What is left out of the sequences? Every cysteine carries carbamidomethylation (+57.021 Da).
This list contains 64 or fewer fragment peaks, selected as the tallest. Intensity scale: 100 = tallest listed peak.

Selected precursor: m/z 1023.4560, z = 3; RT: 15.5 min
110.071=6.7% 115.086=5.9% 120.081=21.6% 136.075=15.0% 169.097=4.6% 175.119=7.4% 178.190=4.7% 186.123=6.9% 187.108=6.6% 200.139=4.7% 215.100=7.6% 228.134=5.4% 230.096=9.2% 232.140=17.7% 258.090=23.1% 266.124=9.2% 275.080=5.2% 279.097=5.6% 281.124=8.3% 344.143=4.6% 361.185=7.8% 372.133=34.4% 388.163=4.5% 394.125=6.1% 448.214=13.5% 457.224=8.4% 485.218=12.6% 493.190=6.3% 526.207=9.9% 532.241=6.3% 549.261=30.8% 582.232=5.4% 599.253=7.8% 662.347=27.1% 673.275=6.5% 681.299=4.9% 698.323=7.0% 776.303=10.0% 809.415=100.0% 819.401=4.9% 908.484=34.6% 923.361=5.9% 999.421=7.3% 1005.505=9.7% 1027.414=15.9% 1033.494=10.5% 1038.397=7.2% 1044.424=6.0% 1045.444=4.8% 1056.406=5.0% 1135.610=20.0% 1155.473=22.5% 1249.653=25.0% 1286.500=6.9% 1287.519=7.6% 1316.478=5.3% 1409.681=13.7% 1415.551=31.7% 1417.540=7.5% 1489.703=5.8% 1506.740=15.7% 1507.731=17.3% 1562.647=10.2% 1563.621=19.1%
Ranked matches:
1. VDYDFSYHQMEFPCNINVFITSEGR | 0.99
Modifications: only the fixed ones
Monoisotopic mass: 3067.3480 Da
Error: -0.6 ppm
Bonds covered: 17 of 24
Fragment assignments: 809.415 y7, 908.484 y8, 372.133 int. PCN, 1415.551 b11, 549.261 y5, 662.347 y6, 1249.653 y11, 258.090 int. PC, 1155.473 b9, 120.081 Imm-F, 1135.610 y10, 232.140 y2, 1507.731 y13 iso1, 1027.414 b8, 1506.740 y13, 136.075 Imm-Y, 1409.681 y12, 448.214 y4, 485.218 int. PCNI, 526.207 int. HQME, 1005.505 y9-NH3, 230.096 int. PC-CO, 266.124 int. HQ, 361.185 y3, 215.100 b2, 175.119 y1, 999.421 a8, 110.071 Imm-H, 187.108 a2, 493.190 b4, 532.241 y5-NH3, 394.125 int. DYD, 1489.703 y13-NH3, 279.097 int. DY, 228.134 int. NI, 275.080 int. CN, 200.139 int. NI-CO, 388.163 int. SYH

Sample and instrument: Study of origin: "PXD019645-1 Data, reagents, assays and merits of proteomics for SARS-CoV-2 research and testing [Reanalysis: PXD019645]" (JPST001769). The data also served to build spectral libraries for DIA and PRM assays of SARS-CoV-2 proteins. Digestion was done with trypsin. Instrument | Orbitrap Fusion Lumos.